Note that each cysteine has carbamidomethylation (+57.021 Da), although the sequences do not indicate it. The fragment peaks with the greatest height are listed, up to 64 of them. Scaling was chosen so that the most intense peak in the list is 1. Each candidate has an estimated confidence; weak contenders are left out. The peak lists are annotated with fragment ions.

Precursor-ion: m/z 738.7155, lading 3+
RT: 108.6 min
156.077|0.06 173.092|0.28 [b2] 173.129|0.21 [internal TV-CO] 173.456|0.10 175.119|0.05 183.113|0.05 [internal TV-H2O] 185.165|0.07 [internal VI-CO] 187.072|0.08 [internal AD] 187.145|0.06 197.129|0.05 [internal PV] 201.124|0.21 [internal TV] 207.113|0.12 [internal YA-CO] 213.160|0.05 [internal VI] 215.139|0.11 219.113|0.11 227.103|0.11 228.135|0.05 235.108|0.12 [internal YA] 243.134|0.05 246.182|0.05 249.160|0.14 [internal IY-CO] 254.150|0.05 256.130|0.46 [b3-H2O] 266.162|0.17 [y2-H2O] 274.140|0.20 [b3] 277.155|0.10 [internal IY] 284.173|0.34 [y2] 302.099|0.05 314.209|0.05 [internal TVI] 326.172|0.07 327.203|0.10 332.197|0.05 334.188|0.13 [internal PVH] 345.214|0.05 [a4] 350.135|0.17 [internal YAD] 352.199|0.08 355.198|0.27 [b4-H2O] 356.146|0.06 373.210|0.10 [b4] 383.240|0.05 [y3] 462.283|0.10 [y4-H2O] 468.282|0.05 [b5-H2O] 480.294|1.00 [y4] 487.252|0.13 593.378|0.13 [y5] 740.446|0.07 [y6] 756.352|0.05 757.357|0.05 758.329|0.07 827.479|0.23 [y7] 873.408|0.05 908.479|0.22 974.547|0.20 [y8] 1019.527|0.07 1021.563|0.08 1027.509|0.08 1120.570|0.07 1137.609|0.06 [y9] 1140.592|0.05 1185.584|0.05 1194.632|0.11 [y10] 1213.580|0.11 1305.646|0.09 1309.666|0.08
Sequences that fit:
1) TATVIYADANGYFSFIPVHK: 99%
Modified residues: none; Elemental formula: C105H152N24O29; Calculated mass: 2213.1157 Da; Precursor mass error: +4.0 ppm; Share of listed intensity explained: 69%; Cleavages seen: 12 of 19; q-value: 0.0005; Taxon: Fusobacterium nucleatum; Neutral mass: 2213.125 Da; Residues whose order the peaks leave open: T1-A2, I5-N10, H19-K20

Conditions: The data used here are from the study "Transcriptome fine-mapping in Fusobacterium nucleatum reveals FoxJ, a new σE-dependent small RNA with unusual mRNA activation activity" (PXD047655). Organism: Fusobacterium nucleatum subsp. nucleatum ATCC 23726. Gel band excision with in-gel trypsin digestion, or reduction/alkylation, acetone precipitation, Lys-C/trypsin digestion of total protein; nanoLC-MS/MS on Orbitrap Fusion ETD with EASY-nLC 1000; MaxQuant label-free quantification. Recorded for this sample: strain: ATCC 23726; material: cells; genome: NZ_CP028109.1. The enzyme used for digestion was trypsin. Fragment spectra were generated by HCD and measured on Orbitrap Fusion.